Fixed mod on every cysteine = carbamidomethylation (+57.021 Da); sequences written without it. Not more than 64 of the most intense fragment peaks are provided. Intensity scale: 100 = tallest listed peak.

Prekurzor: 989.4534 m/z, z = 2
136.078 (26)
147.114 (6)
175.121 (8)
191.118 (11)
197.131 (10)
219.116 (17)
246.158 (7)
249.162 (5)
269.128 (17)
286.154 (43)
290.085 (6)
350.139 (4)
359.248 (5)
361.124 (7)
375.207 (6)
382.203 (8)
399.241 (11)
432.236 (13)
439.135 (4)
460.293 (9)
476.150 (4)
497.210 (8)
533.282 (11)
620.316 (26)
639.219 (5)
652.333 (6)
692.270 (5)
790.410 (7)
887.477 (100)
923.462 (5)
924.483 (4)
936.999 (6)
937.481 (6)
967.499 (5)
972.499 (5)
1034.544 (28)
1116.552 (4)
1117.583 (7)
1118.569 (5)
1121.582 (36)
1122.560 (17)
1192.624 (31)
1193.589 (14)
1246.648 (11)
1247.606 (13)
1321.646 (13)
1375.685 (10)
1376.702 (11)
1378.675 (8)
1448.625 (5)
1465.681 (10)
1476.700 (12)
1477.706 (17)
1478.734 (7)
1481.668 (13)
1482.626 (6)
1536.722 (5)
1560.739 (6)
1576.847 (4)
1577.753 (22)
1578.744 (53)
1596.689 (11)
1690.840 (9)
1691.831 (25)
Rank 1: FAYDCEASFPGISTGPMK (0.99)
Mods: only the fixed ones
Monoisotopic mass: 1976.8648 Da
Mass error: +13.9 ppm
Share of listed intensity explained: 54%
Bond coverage: 14 of 17
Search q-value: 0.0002
From protein: Laminin subunit beta-1 (LAMB1, P07942)
Species: Homo sapiens
Precursor neutral mass: 1976.892 Da
Ions assigned: 136.078 imm(Y), 147.114 y1, 191.118 a2, 219.116 b2, 290.085 int CE, 350.139 int AYD, 361.124 int CEA, 375.207 y3, 432.236 y4, 439.135 int YDC, 476.150 int DCEA, 497.210 b4, 533.282 y5, 620.316 y6, 639.219 b5-H2O, 652.333 y13-H2O++, 790.410 y8, 887.477 y9, 1034.544 y10, 1121.582 y11, 1192.624 y12, 1321.646 y13, 1481.668 y14, 1578.744 y15-H2O, 1596.689 y15

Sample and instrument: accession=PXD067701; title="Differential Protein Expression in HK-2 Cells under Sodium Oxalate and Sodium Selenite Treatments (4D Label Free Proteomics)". The sample was sourced from Homo sapiens. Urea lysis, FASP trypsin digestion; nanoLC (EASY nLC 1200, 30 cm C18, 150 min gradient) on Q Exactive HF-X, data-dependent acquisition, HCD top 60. Recorded for this sample: strain: HK-2; material: cells; treatment: sodium oxalate. The protein sample was treated with trypsin for digestion. Fragmentation type: HCD.